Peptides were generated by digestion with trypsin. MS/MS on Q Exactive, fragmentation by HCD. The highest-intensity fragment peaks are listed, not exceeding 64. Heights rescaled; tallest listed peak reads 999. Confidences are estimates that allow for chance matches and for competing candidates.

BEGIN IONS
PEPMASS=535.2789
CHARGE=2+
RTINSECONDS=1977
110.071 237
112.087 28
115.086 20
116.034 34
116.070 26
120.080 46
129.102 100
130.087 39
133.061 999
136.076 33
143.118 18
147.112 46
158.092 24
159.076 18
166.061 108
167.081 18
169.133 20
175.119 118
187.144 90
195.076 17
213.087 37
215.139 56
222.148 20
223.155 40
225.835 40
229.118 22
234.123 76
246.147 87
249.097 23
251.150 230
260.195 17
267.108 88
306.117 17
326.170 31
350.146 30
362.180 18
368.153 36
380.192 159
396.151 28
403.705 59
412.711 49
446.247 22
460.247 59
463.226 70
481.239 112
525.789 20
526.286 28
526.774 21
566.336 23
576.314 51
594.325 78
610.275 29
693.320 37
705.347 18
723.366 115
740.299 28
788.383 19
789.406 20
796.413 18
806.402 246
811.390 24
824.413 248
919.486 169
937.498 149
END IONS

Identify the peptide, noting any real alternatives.
IHETIETIN (secure)

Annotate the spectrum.
133.061 y1 | 824.413 b7 | 806.402 b7-H2O | 110.071 H immonium | 251.150 b2 | 919.486 b8-H2O | 380.192 b3 | 937.498 b8 | 723.366 b6 | 481.239 b4 | 187.144 internal TI-CO | 267.108 internal HE | 246.147 y2 | 594.325 b5 | 463.226 b4-H2O | 460.247 b8-H2O++ | 403.705 b7-H2O++ | 215.139 internal TI | 576.314 b5-H2O | 412.711 b7++ | 223.155 a2 | 368.153 internal HET | 116.034 y1-NH3 | 350.146 internal HET-H2O | 249.097 internal HE-H2O | 229.118 y2-NH3 | 362.180 b3-H2O | 796.413 a7